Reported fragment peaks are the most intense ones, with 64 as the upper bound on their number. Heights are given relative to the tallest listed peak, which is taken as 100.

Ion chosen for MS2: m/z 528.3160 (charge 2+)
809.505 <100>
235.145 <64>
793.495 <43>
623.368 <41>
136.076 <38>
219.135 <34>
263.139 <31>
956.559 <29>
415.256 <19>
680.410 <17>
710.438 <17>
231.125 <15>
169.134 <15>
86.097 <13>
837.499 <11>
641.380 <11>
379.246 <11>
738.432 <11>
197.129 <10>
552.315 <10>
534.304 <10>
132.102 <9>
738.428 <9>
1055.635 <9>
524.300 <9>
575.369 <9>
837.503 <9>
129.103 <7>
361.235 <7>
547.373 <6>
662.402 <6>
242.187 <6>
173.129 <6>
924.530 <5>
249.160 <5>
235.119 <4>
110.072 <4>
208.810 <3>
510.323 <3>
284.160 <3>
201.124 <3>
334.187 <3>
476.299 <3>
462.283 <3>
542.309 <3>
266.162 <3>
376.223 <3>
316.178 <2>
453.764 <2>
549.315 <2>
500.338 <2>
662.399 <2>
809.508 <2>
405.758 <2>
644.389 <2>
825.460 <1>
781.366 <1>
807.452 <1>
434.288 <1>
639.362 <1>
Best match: VYIKHPVSL
ID confidence: confident
Theoretical neutral mass: 1054.6175 Da; Error: -0.1 ppm; Backbone bonds with an ion: 8 of 8; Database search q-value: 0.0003; Protein: 26S proteasome non-ATPase regulatory subunit 8 (PSMD8, P48556); Residues: 224-232; Organism: Homo sapiens; Neutral mass: 1054.617 Da
Fragment assignments:
809.505 → a7
235.145 → a2
793.495 → y7
623.368 → b5-H2O
136.076 → imm. Y
219.135 → y2
263.139 → b2
956.559 → y8
415.256 → y4
680.410 → y6
710.438 → a6
169.134 → int(PV-CO)
86.097 → imm. L/I
837.499 → b7
641.380 → b5
379.246 → int(IKH)
197.129 → int(PV)
552.315 → y5
534.304 → y5-H2O
132.102 → y1
738.428 → b6
242.187 → int(IK)
924.530 → b8
235.119 → int(HP)
110.072 → imm. H
284.160 → int(PVS)
201.124 → y2-H2O
334.187 → int(HPV)
476.299 → int(IKHP)
462.283 → int(KHPV)
542.309 → int(YIKH)
266.162 → int(KH)
376.223 → b3
453.764 → b8-H2O++
662.399 → y6-H2O

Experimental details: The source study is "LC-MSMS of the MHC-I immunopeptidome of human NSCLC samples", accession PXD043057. The sample derives from Homo sapiens. Sample details: material: lung tumor tissue; clinical group: non-small cell lung carcinoma; extract: MHC class I immunoprecipitation (W6/32), eluted peptides. No protease was used to prepare these peptides. Acquisition was done on orbitrap.